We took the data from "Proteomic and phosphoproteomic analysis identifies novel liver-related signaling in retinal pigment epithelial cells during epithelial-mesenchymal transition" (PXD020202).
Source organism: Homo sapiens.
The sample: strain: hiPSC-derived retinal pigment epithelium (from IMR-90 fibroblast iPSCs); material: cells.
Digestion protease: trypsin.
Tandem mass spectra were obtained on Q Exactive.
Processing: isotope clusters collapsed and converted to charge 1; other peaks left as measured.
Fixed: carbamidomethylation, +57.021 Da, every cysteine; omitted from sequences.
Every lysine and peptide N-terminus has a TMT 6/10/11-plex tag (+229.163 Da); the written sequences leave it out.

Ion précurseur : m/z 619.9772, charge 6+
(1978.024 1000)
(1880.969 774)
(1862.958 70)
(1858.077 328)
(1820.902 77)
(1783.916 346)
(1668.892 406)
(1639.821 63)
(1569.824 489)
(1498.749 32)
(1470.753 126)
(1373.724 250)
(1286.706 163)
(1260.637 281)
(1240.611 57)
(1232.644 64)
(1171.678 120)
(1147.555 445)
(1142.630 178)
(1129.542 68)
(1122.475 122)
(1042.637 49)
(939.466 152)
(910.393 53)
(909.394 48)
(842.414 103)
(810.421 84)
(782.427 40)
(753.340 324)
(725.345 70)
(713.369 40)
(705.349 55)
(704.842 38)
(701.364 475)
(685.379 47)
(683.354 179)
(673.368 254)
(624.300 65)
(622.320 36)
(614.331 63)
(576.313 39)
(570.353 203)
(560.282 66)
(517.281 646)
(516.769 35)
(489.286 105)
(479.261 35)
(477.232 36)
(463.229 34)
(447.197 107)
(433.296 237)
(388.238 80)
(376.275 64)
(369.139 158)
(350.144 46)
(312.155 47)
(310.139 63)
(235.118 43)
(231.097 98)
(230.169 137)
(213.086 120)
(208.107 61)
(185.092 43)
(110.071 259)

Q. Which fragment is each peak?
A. imm(H) at 110.071 | PS internal at 185.092 | PD internal at 213.086 | tag ion at 230.169 | PH internal at 235.118 | PPD internal at 310.139 | PDV internal at 312.155 | PHD internal at 350.144 | y1 at 376.275 | b2 at 388.238 | y2 at 433.296 | PPHD internal at 447.197 | PHDI internal at 463.229 | HDIL internal at 479.261 | a3 at 489.286 | b8 2+ at 516.769 | b3 at 517.281 | PPHDI internal at 560.282 | y3 at 570.353 | PHDIL internal at 576.313 | b4 at 614.331 | a5 at 673.368 | y4 at 685.379 | b5 at 701.364 | PHDILH internal at 713.369 | y5 at 1042.637 | b9-H2O at 1129.542 | b9 at 1147.555 | y6 at 1171.678 | a10 at 1232.644 | b10 at 1260.637 | y7 at 1286.706 | b11 at 1373.724 | y9-H3PO4 at 1470.753 | y10-H3PO4 at 1569.824 | b13 at 1639.821 | y11-H3PO4 at 1668.892 | y12-H3PO4 at 1783.916 | y13-H3PO4 at 1880.969 | y14-H3PO4 at 1978.024

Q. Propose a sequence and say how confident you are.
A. TGEPSPPHDILHEPPDVVS[+79.9663]DDEKDHGK, probability 0.99

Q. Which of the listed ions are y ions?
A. y1, y2, y3, y4, y5, y6 and y7.

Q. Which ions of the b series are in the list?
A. b2, b3, b4, b5, b8, b9, b10, b11 and b13.

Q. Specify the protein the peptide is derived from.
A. RalA-binding protein 1 (RALBP1, Q15311), residues 44 to 70.